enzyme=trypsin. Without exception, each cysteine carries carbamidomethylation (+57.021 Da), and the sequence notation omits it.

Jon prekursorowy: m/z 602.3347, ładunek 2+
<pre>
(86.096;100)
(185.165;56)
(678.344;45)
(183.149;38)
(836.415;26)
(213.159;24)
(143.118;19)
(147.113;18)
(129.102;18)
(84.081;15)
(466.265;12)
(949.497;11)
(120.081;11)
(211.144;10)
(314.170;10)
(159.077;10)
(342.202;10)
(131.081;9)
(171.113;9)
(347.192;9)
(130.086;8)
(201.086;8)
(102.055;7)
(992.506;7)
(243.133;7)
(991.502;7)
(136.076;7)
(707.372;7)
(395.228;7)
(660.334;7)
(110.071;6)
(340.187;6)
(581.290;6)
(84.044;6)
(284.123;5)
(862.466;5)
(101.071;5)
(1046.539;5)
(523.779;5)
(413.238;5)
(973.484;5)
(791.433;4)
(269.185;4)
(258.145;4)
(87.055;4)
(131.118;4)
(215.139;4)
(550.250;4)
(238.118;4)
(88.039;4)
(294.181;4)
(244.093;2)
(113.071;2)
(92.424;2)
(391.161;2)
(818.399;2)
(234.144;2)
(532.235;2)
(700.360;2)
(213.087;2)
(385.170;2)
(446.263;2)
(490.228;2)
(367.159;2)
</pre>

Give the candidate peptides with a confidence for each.
#1 VIEALPN(deam)ATFK [99%]

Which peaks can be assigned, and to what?
  86.10 Imm-L/I
  185.17 a(2)
  678.34 y(6)
  183.15 int LP-CO
  213.16 b(2)
  147.11 y(1)
  129.10 y(1)-H2O
  84.08 Imm-K-NH3
  466.27 y(4)
  120.08 Imm-F
  211.14 int LP
  314.17 int IEA
  342.20 b(3)
  130.09 y(1)-NH3
  201.09 int EA
  102.06 Imm-E
  992.51 y(9) iso1
  243.13 int IE
  991.50 y(9)
  395.23 y(3)
  660.33 y(6)-H2O
  581.29 y(5)
  84.04 Imm-E-H2O
  284.12 int PN(deam)A
  862.47 y(8)
  413.24 b(4)
  791.43 y(7)
  215.14 int IE-CO
  294.18 y(2)
  532.24 int PN(deam)ATF
  213.09 int PN(deam)
  385.17 int PN(deam)AT

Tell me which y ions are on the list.
y1, y2, y3, y4, y5, y6, y7, y8 and y9.

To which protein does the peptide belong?
Translation initiation factor IF-1 (infA, P65108, Helicobacter pylori), residues 13 to 23.

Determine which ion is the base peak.
It is Imm-L/I at m/z 86.096: the immonium ion of leucine or isoleucine.

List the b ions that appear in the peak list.
b2, b3 and b4.